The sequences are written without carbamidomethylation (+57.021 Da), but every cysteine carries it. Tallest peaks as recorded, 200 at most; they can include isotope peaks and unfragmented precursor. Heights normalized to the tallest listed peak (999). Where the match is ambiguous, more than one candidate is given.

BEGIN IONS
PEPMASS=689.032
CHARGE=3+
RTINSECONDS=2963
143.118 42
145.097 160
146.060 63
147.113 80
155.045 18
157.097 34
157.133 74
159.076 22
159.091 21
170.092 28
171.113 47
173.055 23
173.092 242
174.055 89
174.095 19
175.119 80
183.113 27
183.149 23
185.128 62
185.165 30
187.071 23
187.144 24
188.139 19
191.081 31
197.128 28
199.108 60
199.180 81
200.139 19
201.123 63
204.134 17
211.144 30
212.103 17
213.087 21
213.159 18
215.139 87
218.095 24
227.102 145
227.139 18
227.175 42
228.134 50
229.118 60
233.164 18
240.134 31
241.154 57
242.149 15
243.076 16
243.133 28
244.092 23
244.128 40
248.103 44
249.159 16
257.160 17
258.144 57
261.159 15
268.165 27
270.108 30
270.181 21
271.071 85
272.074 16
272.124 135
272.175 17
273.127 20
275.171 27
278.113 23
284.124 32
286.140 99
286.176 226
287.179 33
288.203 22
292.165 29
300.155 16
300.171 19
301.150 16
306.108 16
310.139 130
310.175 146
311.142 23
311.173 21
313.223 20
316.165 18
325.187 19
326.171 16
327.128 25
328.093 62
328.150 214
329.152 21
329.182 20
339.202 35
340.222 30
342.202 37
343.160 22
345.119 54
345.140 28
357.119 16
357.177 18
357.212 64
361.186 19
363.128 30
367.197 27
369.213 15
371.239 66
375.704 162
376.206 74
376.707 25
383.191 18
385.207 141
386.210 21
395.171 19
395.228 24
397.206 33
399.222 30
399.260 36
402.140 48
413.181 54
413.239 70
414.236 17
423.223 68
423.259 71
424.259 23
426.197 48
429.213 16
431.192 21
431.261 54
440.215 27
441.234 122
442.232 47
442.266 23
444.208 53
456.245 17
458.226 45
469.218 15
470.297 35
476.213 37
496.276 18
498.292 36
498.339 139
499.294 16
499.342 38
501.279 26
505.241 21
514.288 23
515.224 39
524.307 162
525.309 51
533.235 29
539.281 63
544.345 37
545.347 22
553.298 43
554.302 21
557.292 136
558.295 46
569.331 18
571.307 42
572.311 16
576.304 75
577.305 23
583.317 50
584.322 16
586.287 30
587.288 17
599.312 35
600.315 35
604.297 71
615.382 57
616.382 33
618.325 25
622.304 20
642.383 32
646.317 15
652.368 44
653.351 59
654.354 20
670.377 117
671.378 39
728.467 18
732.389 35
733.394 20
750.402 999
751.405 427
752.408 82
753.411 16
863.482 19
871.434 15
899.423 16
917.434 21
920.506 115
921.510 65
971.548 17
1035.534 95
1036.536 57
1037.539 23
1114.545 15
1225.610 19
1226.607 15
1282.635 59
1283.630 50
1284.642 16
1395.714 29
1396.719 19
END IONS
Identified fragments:
- y1 +K, 147.113
- y2 +Y, 310.175
- y3 +L, 423.259
- y4 +T, 524.307
- y5 +E, 653.351
- y6 +P, 750.402
- y6 2+, 375.704
- y7 +I, 863.482
- y8 +G, 920.506
- y9 +D, 1035.534
- y10 +W[+3.9949], 1225.610
- y11 +G, 1282.635
- y12 +I, 1395.714
- b2 +TA, 173.092
- b3 +I, 286.176
- b4 +I, 399.260
- b5 +D, 514.288
- b6 +G, 571.307
- b7 +V, 670.377
- y2-H2O, 292.165
- y6-H2O, 732.389
- y10-H2O 2+, 604.297
- b3-H2O, 268.165
- b5-H2O, 496.276
- b6-H2O, 553.298
- b7-H2O, 652.368
- a2, 145.097
- a7, 642.383
- IG-CO internal, 143.118
- GV internal, 157.097
- AI-CO internal, 157.133
- IG internal, 171.113
- DG internal, 173.055
- IP-CO internal, 183.149
- AI internal, 185.128
- VI-CO internal, 185.165
- TL-CO internal, 187.144
- TL-H2O internal, 197.128
- PE-CO internal, 199.108
- II-CO internal, 199.180
- ID-CO internal, 201.123
- IP internal, 211.144
- VI internal, 213.159
- TL internal, 215.139
- PE internal, 227.102
- II internal, 227.175
- ID internal, 229.118
- GW[+3.9949] internal, 248.103
- GVI internal, 270.181
- DGV internal, 272.124
- W[+3.9949]D-CO internal, 278.113
- IDG internal, 286.140
- W[+3.9949]D internal, 306.108
- PET-H2O internal, 310.139
- PET internal, 328.150
- IID internal, 342.202
- IGW[+3.9949] internal, 361.186
- GW[+3.9949]D internal, 363.128
- DGIP internal, 383.191
- IDGV internal, 385.207
- GIPE internal, 397.206
- IIDG internal, 399.222
- AIID internal, 413.239
- IPET internal, 441.234
- IGW[+3.9949]D internal, 476.213
- immonium W, 159.091
- b2 13C, 174.095
- DGV internal 13C, 273.127
- b3 13C, 287.179
- PET-H2O internal 13C, 311.142
- PET internal 13C, 329.152
- y6 2+ 13C, 376.206
- y6 2+ 13C2, 376.707
- IDGV internal 13C, 386.210
- y3 13C, 424.259
- y4 13C, 525.309
- b6-H2O 13C, 554.302
- b6 13C, 572.311
- y5 13C, 654.354
- b7 13C, 671.378
- y6-H2O 13C, 733.394
- y6 13C, 751.405
- y6 13C2, 752.408
- y6 13C3, 753.411
- y8 13C, 921.510
- y9 13C, 1036.536
- y9 13C2, 1037.539
- y10 13C, 1226.607
- y11 13C, 1283.630
- y11 13C2, 1284.642
- y12 13C, 1396.719
Leading candidate: TAIIDGVIGW[+3.9949]DGIPETLYK (confidence 0.90)
Chemical formula: C95H149N21O30
Protein: Beta-lactamase domain protein (Cthe_1485, A3DFI5)
Location: 54-72
Organism: Acetivibrio thermocellus
Observed mass: 2064.074 Da

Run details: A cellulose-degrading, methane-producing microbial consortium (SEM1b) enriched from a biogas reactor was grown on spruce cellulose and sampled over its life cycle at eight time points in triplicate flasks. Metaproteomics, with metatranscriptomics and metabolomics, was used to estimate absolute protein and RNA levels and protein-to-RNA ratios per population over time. Sample conditions: organism: SEM1b microbial consortium (Ruminiclostridium thermocellum, Coprothermobacter proteolyticus, Methanothermobacter thermautotrophicus and others); material: cells from culture; medium: spruce cellulose medium; time: 18 h. Digested with trypsin. Run on Q Exactive, fragmented with HCD.